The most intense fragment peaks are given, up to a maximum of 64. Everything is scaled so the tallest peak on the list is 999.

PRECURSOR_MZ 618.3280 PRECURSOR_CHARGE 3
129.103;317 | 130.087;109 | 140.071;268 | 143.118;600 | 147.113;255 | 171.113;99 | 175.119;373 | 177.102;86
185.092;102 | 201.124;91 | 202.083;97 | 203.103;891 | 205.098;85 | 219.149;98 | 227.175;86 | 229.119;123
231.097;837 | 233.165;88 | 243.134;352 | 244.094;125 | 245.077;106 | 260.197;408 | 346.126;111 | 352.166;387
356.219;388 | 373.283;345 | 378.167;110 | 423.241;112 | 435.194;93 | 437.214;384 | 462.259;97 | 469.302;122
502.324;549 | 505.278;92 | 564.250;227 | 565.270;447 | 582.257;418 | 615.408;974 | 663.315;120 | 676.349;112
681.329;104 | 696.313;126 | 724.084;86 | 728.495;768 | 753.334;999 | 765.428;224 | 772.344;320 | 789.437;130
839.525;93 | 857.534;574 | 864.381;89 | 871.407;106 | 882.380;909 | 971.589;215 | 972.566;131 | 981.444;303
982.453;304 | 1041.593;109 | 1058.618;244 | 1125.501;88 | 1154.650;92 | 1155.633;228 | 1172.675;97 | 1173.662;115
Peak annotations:
147.113,y1
260.197,y2
373.283,y3
502.324,y4
615.408,y5
728.495,y6
857.534,y7
971.589,y8
1058.618,y9
1172.675,y10
231.097,b2
378.167,b3
435.194,b4
582.257,b5
681.329,b6
1125.501,b10
129.103,y1-18
130.087,y1-17
839.525,y7-18
1041.593,y9-17
1154.650,y10-18
1155.633,y10-17
564.250,b5-18
663.315,b6-18
864.381,b8-18
203.103,a2
177.102,FG-28 internal
202.083,NS internal
205.098,FG internal
227.175,LL internal
243.134,EL internal
244.094,NE internal
352.166,FGF internal
356.219,ELL internal
469.302,LLEI internal
Likeliest peptide: TEFGFVNSNELLEILK [near certain]
Elemental formula: C85H133N19O27
Calculated mass: 1851.9618 Da
Error: +0.2 ppm
Bonds covered: 14 of 15
Likely co-fragmented peptide: GIEDELDVVEGMQFDR/3 at m/z 617.95, with b2 171.113, y1 175.119, y3 437.214, y5 696.313, y6 753.334, b7 772.344, b8 871.407, y7 882.380, y8 981.444

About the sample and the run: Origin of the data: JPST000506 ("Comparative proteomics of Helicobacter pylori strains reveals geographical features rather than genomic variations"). Conditions of this sample: organism: Helicobacter pylori. The proteins underwent trypsin digestion.